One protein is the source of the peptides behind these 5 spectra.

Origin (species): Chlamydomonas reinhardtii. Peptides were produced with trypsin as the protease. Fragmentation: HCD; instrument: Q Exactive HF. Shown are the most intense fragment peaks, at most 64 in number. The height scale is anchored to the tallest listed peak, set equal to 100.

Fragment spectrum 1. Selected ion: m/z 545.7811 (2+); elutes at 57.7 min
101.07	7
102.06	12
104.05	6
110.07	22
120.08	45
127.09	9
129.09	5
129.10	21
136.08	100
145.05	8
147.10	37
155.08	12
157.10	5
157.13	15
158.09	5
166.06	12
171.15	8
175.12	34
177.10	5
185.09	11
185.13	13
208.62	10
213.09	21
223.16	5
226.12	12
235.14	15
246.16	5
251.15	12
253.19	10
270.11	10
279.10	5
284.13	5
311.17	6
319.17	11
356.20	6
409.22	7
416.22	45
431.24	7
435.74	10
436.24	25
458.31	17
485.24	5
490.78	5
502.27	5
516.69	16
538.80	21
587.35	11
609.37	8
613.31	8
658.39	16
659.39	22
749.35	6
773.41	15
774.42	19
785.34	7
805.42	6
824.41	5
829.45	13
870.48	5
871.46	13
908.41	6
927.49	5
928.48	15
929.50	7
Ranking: {"YGPDAEALVR": "very high, 99%"}
Fragment assignments: 175.12: y1; 458.31: y4; 587.35: y5; 658.39: y6; 773.41: y7; 870.48: y8; 435.74: y8²⁺; 927.49: y9; 158.09: y1-NH3; 270.11: internal GPD; 284.13: internal PDA; 102.06: Imm-E; 136.08: Imm-Y

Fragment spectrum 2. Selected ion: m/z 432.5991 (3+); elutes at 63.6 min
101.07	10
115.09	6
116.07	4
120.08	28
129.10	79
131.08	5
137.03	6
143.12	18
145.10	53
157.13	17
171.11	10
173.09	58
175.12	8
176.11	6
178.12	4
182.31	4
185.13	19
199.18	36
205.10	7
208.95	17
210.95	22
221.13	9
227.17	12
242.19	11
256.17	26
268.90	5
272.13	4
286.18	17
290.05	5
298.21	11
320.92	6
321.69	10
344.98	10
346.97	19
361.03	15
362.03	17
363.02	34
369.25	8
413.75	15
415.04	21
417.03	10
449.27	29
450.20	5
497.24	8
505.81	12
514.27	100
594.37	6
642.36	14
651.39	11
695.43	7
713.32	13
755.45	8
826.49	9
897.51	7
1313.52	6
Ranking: {"TALLAALKPQGGR": "very high, 99%"}
Fragment assignments: 175.12: y1; 514.27: y5; 642.36: y6; 321.69: y6²⁺; 755.45: y7; 826.49: y8; 413.75: y8²⁺; 897.51: y9; 449.27: y9²⁺; 505.81: y10²⁺; 173.09: b2; 286.18: b3; 272.13: y3-NH3; 497.24: y5-NH3; 145.10: a2; 256.17: internal LAA; 298.21: internal ALL; 369.25: internal ALLA; 101.07: Imm-Q

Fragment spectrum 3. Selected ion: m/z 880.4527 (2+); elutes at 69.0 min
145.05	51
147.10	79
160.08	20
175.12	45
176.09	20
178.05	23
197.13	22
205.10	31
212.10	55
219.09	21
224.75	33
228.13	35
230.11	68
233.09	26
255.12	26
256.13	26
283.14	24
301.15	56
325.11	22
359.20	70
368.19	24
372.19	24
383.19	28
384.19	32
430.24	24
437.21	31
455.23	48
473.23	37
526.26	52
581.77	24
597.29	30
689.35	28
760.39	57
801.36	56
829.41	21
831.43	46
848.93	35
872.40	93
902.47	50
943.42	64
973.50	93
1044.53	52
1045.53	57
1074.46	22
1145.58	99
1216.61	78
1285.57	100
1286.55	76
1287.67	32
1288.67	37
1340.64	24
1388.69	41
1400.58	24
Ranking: {"SAAAATAATAAAAATSAAPSR": "very high, 99%"}
Fragment assignments: 175.12: y1; 359.20: y3; 430.24: y4; 689.35: y7; 760.39: y8; 831.43: y9; 902.47: y10; 973.50: y11; 1044.53: y12; 1145.58: y13; 1216.61: y14; 1287.67: y15; 1388.69: y16; 230.11: b3; 301.15: b4; 372.19: b5; 473.23: b6; 212.10: b3-H2O; 283.14: b4-H2O; 455.23: b6-H2O; 526.26: b7-H2O; 597.29: b8-H2O; 256.13: internal APS; 1045.53: y12 M+1; 1288.67: y15 M+1

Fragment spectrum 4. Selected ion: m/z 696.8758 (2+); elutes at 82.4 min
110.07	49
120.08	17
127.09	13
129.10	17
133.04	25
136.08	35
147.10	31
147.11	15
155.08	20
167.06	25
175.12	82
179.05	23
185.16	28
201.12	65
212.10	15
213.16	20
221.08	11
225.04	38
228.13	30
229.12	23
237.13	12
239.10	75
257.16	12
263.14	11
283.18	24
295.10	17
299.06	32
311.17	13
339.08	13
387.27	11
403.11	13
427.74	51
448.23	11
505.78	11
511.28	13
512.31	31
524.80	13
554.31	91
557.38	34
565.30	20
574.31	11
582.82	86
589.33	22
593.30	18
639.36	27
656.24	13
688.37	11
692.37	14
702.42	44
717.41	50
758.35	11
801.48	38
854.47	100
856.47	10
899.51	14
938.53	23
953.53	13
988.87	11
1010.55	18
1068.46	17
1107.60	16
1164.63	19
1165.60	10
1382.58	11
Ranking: {"DLGPGVHC[+57.0215]GLLVR": "very high, 99%"}
Fragment assignments: 175.12: y1; 387.27: y3; 557.38: y5; 717.41: y6; 854.47: y7; 427.74: y7²⁺; 953.53: y8; 1010.55: y9; 505.78: y9²⁺; 1107.60: y10; 554.31: y10²⁺; 1164.63: y11; 582.82: y11²⁺; 639.36: y12²⁺; 229.12: b2; 257.16: y2-NH3; 574.31: y11-NH3²⁺; 201.12: a2; 688.37: parent-NH3²⁺; 127.09: internal GP-CO; 155.08: internal GP; 185.16: internal LV-CO; 212.10: internal GPG; 213.16: internal LV; 237.13: internal VH; 311.17: internal GPGV; 110.07: Imm-H; 133.04: Imm-C(cam)

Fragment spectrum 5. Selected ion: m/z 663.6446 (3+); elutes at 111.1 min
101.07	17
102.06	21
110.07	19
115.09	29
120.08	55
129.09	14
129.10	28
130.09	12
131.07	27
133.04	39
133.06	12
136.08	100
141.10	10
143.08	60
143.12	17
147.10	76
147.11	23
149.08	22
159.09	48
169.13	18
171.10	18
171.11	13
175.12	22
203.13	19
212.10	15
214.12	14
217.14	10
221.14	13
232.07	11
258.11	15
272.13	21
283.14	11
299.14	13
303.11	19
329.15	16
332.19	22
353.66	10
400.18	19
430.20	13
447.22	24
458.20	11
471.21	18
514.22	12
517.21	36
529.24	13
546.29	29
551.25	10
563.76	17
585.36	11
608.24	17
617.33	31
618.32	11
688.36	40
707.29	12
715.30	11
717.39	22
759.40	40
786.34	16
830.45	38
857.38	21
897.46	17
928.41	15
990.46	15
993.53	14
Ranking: {"AAEWAADAAAAC[+57.0215]AAAAVDNAK": "very high, 99%"}
Fragment assignments: 147.11: y1; 332.19: y3; 447.22: y4; 546.29: y5; 617.33: y6; 688.36: y7; 759.40: y8; 990.46: y10; 143.08: b2; 272.13: b3; 458.20: b4; 529.24: b5; 715.30: b7; 786.34: b8; 857.38: b9; 928.41: b10; 129.10: y1-H2O; 130.09: y1-NH3; 430.20: y4-NH3; 115.09: a2; 214.12: internal AAA; 303.11: internal AAC[+57.0215]; 329.15: internal VDN; 400.18: internal AVDN; 102.06: Imm-E; 133.04: Imm-C(cam); 159.09: Imm-W

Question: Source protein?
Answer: Uncharacterized protein (CHLRE_16g654800v5, A0A2K3CT47).